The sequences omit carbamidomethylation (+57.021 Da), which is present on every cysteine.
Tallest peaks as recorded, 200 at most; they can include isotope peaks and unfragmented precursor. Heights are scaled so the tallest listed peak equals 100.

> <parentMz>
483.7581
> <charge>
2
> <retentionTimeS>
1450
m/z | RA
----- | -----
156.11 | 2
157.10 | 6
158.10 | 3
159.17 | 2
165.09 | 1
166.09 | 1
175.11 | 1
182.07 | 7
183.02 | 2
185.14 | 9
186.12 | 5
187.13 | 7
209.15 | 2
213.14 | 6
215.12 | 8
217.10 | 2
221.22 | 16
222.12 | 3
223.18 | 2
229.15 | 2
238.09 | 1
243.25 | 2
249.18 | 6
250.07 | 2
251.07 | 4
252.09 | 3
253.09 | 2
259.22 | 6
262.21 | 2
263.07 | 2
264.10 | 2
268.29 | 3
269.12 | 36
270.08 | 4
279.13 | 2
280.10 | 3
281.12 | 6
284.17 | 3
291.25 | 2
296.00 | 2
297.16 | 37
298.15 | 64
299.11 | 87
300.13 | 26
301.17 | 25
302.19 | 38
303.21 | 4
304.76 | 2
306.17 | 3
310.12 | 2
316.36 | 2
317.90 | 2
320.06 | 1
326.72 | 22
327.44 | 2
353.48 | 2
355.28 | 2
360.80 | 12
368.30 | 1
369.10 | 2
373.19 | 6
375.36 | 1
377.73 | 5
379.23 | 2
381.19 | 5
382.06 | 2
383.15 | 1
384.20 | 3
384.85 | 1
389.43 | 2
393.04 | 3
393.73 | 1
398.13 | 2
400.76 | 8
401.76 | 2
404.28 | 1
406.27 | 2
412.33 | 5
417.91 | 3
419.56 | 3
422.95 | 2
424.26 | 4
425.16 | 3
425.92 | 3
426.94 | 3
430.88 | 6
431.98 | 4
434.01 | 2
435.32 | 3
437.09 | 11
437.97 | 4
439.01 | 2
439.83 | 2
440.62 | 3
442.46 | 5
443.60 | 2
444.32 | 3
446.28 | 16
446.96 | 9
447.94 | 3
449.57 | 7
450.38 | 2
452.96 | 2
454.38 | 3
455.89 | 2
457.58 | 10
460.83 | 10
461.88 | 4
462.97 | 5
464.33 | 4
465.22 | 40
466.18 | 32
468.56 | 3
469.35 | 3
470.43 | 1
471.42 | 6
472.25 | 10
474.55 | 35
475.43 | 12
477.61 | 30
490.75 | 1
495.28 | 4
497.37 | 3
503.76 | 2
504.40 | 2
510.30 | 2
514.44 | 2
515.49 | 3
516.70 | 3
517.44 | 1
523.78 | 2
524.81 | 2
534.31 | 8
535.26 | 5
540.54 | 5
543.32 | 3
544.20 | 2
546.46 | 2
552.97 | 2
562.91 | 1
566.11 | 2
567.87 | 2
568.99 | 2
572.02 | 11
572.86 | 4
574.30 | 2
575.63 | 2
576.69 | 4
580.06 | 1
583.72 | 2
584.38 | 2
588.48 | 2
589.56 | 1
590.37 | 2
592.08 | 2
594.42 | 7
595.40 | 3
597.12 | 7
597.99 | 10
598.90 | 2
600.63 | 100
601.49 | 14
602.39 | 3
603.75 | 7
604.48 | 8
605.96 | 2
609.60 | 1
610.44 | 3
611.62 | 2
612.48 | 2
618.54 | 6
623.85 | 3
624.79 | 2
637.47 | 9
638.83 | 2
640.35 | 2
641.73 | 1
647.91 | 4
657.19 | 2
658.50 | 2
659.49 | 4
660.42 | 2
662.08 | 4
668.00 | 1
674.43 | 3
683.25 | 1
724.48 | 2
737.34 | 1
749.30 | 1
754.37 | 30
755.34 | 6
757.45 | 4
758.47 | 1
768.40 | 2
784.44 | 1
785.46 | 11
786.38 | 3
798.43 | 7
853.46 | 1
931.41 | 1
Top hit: IVCVANKY (firm)
Modifications: only the fixed ones | Molecular formula: C43H71N11O12S | Monoisotopic mass: 965.5004 Da | Precursor mass error: +1.2 ppm | Explained intensity: 16% | Bonds covered: 5 of 7 | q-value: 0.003 | Precursor neutral mass: 965.502 Da | Stretches of unproven order: I1-V2, N6-K7
Fragment assignments: y5++ at 298.15 | parent-H2O++ at 474.55 | y6 at 754.37 | b7 at 785.46 | b4 at 472.25 | a2 at 185.14 | y1 at 182.07 | y5 at 594.42 | b2 at 213.14 | y6 isotope at 755.34 | b3 at 373.19 | y4 at 495.28 | y3 at 424.26 | b5 at 543.32 | b7 isotope at 786.38 | y5 isotope at 595.40

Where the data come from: Sample from Homo sapiens. The sample: method: Orbitrap Fusion Lumos, chymotrypsin digest, CID. Digestion was done with chymotrypsin. Ion dissociation was performed by CID. Expect fragment mass errors of up to 0.5 m/z.